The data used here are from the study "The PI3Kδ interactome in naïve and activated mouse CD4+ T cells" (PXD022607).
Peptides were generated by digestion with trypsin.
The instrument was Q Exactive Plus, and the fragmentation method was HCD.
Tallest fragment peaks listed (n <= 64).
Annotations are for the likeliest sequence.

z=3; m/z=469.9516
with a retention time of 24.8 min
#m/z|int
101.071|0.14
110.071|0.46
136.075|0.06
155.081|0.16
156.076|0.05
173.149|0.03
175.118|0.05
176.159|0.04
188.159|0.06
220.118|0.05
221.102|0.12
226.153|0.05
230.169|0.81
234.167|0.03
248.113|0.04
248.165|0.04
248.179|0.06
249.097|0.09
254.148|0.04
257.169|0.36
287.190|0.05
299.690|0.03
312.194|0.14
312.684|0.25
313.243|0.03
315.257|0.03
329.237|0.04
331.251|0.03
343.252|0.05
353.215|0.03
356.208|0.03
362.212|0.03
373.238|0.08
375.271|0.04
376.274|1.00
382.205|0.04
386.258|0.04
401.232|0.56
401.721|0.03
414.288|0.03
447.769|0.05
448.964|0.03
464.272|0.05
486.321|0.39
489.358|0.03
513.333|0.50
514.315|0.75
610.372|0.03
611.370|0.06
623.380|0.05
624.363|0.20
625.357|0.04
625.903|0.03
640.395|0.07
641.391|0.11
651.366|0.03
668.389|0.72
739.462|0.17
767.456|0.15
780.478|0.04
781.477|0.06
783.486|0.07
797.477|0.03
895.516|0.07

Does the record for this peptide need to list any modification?
Yes, modified as follows: a TMT 6/10/11-plex tag on the N-terminus and a TMT 6/10/11-plex tag on K9.

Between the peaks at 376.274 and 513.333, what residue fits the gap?
The gap equals 137.059 and corresponds to histidine (H), which has a residue mass of 137.059.

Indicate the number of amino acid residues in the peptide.
The peptide is 9 residues long.

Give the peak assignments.
| m/z | ion |
|---|---|
| 376.274 | y1 |
| 513.333 | y2 |
| 257.169 | y2^2+ |
| 641.391 | y3 |
| 797.477 | y5 |
| 447.769 | y6^2+ |
| 287.190 | b1 |
| 401.232 | b2 |
| 514.315 | b3 |
| 611.370 | b4 |
| 668.389 | b5 |
| 767.456 | b6 |
| 895.516 | b7 |
| 623.380 | y3-H2O |
| 624.363 | y3-NH3 |
| 312.684 | y3-NH3^2+ |
| 651.366 | b5-NH3 |
| 373.238 | a2 |
| 486.321 | a3 |
| 640.395 | a5 |
| 739.462 | a6 |
| 464.272 | p-NH3^3+ |
| 155.081 | int(PG) |
| 254.148 | int(PGV) |
| 382.205 | int(NLPG) |
| 101.071 | Imm-Q |
| 110.071 | Imm-H |
| 230.169 | intact tag |

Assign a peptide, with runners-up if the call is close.
1. [+229.1629]-GNLPGVQHK[+229.1629]	almost certain, 99%

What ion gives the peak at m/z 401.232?
Ion: b2. m/z: 401.232. Corresponds to the first 2 residues (GN), charge 1+.

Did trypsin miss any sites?
Zero missed sites.